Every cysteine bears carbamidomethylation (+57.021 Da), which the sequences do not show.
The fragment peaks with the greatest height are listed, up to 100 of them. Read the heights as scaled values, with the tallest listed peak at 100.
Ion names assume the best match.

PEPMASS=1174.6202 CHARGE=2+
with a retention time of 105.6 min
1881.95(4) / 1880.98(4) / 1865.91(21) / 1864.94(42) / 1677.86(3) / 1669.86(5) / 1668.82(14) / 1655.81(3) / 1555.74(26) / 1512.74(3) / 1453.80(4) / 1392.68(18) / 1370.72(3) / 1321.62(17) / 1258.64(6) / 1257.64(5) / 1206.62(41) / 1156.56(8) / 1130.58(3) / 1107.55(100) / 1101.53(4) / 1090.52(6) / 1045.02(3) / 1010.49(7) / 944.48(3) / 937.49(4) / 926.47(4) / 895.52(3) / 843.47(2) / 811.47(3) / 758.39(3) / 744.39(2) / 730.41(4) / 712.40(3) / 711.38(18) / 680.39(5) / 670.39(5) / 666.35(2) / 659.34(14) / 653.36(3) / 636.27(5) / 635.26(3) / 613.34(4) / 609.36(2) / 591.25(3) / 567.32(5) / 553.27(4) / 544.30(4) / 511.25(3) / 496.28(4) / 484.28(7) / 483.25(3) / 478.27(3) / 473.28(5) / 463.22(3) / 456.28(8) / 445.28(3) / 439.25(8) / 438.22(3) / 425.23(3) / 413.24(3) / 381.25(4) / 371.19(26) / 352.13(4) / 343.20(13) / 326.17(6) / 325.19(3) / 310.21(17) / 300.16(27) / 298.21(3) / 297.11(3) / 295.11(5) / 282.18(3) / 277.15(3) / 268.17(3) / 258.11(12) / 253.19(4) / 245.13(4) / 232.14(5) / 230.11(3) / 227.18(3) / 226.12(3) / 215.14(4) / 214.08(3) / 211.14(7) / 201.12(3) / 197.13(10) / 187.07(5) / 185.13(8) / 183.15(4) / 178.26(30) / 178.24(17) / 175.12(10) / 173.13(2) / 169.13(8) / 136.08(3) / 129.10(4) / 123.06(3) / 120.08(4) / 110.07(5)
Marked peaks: 711.38 (y5), 1010.49 (y8 +PSD), 1107.55 (y9 +P), 1206.62 (y10 +V), 1392.68 (y12 +AD), 1555.74 (y13 +Y), 1668.82 (y14 +L), 1864.94 (y16 +PV), 185.13 (b2 +LA), 300.16 (b3 +D), 371.19 (b4 +A), 484.28 (b5 +L), 680.39 (b7 +PV), 1090.52 (y9-NH3), 937.49 (b18-NH3 2+), 343.20 (a4), 456.28 (a5), 169.13 (internal PV-CO), 183.15 (internal LP-CO), 187.07 (internal AD), 197.13 (internal PV), 211.14 (internal LP), 258.11 (internal ADA), 277.15 (internal LY), 282.18 (internal ALP), 310.21 (internal LPV), 381.25 (internal ALPV), 463.22 (internal LYAD), 473.28 (internal PVLY), 553.27 (internal PPSDR), 659.34 (internal PVLYAD), 666.35 (internal PSDRPL), 136.08 (imm Y)
Leading candidate: LADALPVLYADVPPSDRPLYY
Certainty: 99%
Intensity explained: 60%
Cleavages seen: 11 of 20
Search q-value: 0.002
Precursor neutral mass: 2347.226 Da
Specificity: one end was not made by the enzyme
Residues whose order the peaks leave open: L1-A2, P6-V7, A10-D11, P14-D16, R17-Y21

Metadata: The sample was obtained from Moorella thermoacetica ATCC 39073. Sample details: strain: ATCC 39073. The peptides result from digestion with trypsin. Spectra from Orbitrap Fusion Lumos, fragmentation method HCD.